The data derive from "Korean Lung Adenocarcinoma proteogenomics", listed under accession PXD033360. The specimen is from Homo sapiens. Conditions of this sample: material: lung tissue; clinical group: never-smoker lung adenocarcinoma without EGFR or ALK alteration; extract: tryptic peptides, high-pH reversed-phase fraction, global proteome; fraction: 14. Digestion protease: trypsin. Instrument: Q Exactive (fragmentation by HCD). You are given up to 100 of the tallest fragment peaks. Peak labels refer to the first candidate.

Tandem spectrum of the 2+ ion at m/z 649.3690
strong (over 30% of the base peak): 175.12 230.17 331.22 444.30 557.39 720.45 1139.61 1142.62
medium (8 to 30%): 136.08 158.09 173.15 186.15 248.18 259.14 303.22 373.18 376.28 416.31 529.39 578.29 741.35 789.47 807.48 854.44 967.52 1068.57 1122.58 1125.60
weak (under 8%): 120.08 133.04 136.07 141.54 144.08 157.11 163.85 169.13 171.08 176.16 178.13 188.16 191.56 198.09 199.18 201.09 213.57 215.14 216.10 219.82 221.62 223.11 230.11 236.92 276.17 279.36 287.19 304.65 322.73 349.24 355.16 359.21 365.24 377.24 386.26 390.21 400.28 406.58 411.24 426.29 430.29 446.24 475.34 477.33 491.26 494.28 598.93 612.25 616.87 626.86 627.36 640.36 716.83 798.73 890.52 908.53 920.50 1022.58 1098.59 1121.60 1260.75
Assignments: imm Y at 136.08 | y1-H2O at 157.11 | y1-NH3 at 158.09 | y1 at 175.12 | internal-TN-H2O at 198.09 | internal-TN at 216.10 | whole tag at 230.17 | y2-NH3 at 259.14 | y2 at 276.17 | a1 at 303.22 | b1 at 331.22 | y3-NH3 at 373.18 | y3 at 390.21 | a2 at 416.31 | b2-H2O at 426.29 | b2 at 444.30 | y4 at 491.26 | a3 at 529.39 | b3 at 557.39 | y5 at 578.29 | precursor-H2O(2+) at 640.36 | b4 at 720.45 | y6 at 741.35 | b5-H2O at 789.47 | b5 at 807.48 | y7 at 854.44 | b6-H2O at 890.52 | b6 at 908.53 | y8 at 967.52 | b7 at 1022.58
Best candidate: [TMT6plex]-TLIYSTNTR
Confidence: 99%
Elemental formula: C54[13C]4H97N14[15N]O18
Calculated mass: 1296.7241 Da
Bond coverage: 8 of 8
Residues whose order the peaks leave open: none